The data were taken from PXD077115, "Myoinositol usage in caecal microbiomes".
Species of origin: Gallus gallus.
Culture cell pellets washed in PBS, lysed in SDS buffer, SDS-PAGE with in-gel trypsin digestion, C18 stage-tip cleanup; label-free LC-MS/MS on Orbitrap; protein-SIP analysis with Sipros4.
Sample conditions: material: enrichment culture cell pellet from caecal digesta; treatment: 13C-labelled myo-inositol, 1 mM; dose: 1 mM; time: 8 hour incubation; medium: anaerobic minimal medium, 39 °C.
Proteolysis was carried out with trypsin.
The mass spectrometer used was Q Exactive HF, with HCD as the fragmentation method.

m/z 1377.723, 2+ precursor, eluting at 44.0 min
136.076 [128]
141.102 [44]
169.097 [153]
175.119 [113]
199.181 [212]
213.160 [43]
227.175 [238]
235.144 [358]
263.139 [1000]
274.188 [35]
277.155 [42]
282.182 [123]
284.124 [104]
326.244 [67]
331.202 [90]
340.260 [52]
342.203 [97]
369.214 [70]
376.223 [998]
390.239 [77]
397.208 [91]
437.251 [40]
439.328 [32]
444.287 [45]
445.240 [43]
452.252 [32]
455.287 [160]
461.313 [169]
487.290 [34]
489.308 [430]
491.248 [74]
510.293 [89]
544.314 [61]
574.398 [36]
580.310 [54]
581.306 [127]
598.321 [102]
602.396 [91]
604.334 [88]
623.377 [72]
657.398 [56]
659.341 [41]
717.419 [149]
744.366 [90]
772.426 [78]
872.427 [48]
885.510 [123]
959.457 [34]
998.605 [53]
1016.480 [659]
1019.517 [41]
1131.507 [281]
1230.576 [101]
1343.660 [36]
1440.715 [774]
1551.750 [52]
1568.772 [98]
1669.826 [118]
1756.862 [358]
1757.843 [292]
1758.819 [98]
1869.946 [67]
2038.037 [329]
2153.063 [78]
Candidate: YVIILDPAISTQPLVDGSQYGSYVR (0.99)
Modified residues: none | Elemental formula: C126H196N30O39 | Calculated mass: 2753.4276 Da | Share of listed intensity explained: 86% | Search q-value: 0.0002 | From protein: alpha-glucosidase (SI, A0A8V0X7U5) | Location: 403-427 | Protein's organism: Gallus gallus | Order taken from the database: Y1-V2, P7-A8, G21-S22
Peak labels: 136.076 (Y immonium) | 141.102 (int(PA-CO)) | 169.097 (int(PA)) | 175.119 (y1) | 199.181 (int(II-CO)) | 213.160 (int(VI)) | 227.175 (int(II)) | 235.144 (a2) | 263.139 (b2) | 274.188 (y2) | 282.182 (int(PAI)) | 284.124 (int(DPA)) | 326.244 (int(VII)) | 340.260 (int(IIL)) | 342.203 (int(ILD)) | 369.214 (int(PAIS)) | 376.223 (b3) | 397.208 (int(LDPA)) | 437.251 (y3) | 439.328 (int(VIIL)) | 455.287 (int(IILD)) | 461.313 (a4) | 489.308 (b4) | 574.398 (a5) | 581.306 (y5) | 598.321 (int(PAISTQ)) | 602.396 (b5) | 717.419 (b6) | 744.366 (y6) | 872.427 (y7) | 885.510 (b8) | 959.457 (y8) | 1016.480 (y9) | 1019.517 (y19++) | 1131.507 (y10) | 1230.576 (y11) | 1343.660 (y12) | 1440.715 (y13) | 1551.750 (y14-NH3) | 1568.772 (y14) | 1669.826 (y15) | 1756.862 (y16) | 1869.946 (y17) | 2038.037 (y19) | 2153.063 (y20)